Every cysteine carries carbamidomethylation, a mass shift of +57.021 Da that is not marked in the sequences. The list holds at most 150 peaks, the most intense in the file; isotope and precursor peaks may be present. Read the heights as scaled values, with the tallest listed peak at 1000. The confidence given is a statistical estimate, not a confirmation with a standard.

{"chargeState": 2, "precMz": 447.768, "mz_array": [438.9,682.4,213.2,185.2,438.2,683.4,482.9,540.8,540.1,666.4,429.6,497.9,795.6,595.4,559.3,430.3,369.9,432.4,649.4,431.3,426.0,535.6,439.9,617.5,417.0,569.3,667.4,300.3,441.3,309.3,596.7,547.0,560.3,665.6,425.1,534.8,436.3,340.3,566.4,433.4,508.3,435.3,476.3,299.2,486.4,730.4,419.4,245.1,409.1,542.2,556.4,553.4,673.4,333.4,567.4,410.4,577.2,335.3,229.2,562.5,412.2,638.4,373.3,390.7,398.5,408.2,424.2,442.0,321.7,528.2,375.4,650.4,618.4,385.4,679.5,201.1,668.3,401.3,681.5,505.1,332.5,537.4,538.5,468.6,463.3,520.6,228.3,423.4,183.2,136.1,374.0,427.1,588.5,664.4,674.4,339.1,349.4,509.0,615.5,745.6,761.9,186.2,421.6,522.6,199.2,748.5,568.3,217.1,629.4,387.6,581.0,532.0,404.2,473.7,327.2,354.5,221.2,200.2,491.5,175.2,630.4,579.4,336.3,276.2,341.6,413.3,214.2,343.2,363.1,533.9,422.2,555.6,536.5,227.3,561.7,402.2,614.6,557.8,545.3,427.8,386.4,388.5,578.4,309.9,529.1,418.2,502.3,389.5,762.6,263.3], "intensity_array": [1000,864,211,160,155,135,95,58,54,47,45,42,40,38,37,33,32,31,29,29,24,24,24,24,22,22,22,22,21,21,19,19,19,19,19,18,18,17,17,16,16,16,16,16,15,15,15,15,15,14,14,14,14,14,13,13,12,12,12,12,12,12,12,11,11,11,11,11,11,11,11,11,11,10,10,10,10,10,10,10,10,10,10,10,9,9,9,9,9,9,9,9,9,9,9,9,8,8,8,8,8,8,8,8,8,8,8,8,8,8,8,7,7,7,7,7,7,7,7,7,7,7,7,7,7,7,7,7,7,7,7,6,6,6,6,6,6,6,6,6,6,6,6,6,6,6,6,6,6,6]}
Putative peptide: VLSYVSVK 99%
Chemical formula: C42H71N9O12
Monoisotopic mass: 893.5222 Da
Intensity explained: 56%
Bonds covered: 5 of 7
Measured neutral mass: 893.521 Da
Fragment ions: 438.9 = precursor-H2O++ | 682.4 = y6 | 213.2 = b2 | 185.2 = a2 | 683.4 = y6 isotope | 795.6 = y7 | 595.4 = y5 | 432.4 = y4 | 649.4 = b6 | 300.3 = b3 | 650.4 = b6 isotope

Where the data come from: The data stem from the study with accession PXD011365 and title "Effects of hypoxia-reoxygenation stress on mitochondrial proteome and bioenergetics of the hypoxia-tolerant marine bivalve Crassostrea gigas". The sample was taken from Magallana gigas. Peptides were produced with trypsin as the protease. The fragment scans are low resolution (about ±0.5 m/z).